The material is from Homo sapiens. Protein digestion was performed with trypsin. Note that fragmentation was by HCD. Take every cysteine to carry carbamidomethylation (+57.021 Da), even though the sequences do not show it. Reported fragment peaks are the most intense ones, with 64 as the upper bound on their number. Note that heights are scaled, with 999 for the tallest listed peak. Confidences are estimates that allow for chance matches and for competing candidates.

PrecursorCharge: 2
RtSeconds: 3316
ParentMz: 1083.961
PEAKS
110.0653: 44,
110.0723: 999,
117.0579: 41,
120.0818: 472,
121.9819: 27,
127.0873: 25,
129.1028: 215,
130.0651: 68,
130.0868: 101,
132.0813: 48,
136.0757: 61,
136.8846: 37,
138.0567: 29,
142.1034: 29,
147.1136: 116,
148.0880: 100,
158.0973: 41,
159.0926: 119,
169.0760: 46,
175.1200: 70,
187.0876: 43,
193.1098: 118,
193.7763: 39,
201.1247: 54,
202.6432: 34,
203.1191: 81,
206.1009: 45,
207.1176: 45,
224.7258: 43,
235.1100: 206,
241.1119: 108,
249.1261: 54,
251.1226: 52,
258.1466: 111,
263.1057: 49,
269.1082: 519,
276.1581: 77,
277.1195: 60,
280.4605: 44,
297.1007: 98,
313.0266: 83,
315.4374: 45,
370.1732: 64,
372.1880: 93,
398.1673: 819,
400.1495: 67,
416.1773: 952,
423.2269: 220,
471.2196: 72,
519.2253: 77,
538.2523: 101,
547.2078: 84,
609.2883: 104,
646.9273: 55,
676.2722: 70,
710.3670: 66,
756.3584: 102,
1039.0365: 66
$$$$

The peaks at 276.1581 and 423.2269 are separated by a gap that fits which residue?
A gap of 147.0688 fits phenylalanine (F), residue mass 147.0684.

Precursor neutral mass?
Using (m/z − 1.00728) × 2, the mass is 2165.907 Da.

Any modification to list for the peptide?
The answer is no.

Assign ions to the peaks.
147.11: y1+ +K
276.16: y2+ +E
423.23: y3+ +F
538.25: y4+ +D
609.29: y5+ +A
756.36: y6+ +F
416.18: b3+ +FMH
129.10: y1-H2O+
130.09: y1-NH3+
258.15: y2-H2O+
398.17: b3-H2O+
676.27: b5-H2O+
251.12: a2+
235.11: int DF-CO
241.11: int MH-CO
249.13: int FE-CO
263.11: int DF
269.11: int MH
277.12: int FE
400.15: int MHM
110.07: imm(H)
120.08: imm(F)
159.09: imm(W)

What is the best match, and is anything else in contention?
FMHMFQSSWNDFADFEK, probability 99%

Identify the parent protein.
Polyunsaturated fatty acid 5-lipoxygenase (ALOX5, P09917), residues 194 to 210.